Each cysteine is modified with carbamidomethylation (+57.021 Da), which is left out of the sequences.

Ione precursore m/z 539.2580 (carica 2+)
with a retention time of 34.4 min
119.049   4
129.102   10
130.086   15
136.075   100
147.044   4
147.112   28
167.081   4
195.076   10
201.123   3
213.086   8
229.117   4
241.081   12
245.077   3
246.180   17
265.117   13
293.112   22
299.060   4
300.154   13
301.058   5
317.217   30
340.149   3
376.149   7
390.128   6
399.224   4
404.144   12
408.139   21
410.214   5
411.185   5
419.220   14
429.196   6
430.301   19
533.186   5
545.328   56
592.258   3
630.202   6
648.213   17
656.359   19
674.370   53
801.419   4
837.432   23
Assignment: (pyro)-QEYEDIAVK, very high
Molecular formula: C48H72N10O18
Calculated mass: 1076.5026 Da
Cleavages seen: 7 of 8
Protein: UDP-N-acetylglucosamine--peptide N-acetylglucosaminyltransferase 110 kDa subunit (OGT, O15294)
Order not shown by the fragments: Q1-E2
Peak assignments: [(147.112, "y1"), (246.180, "y2"), (317.217, "y3"), (430.301, "y4"), (545.328, "y5"), (674.370, "y6"), (837.432, "y7"), (419.220, "y7 2+"), (241.081, "b2"), (404.144, "b3"), (533.186, "b4"), (648.213, "b5"), (129.102, "y1-H2O"), (130.086, "y1-NH3"), (656.359, "y6-H2O"), (410.214, "y7-H2O 2+"), (630.202, "b5-H2O"), (213.086, "a2"), (376.149, "a3"), (201.123, "internal DI-CO"), (229.117, "internal DI"), (245.077, "internal ED"), (265.117, "internal EY-CO"), (293.112, "internal EY"), (300.154, "internal DIA"), (390.128, "internal YED-H2O"), (399.224, "internal DIAV"), (408.139, "internal YED"), (429.196, "internal EDIA"), (136.075, "imm(Y)")]

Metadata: The sample material stems from Homo sapiens. Digestion protease: trypsin. Fragmentation | HCD.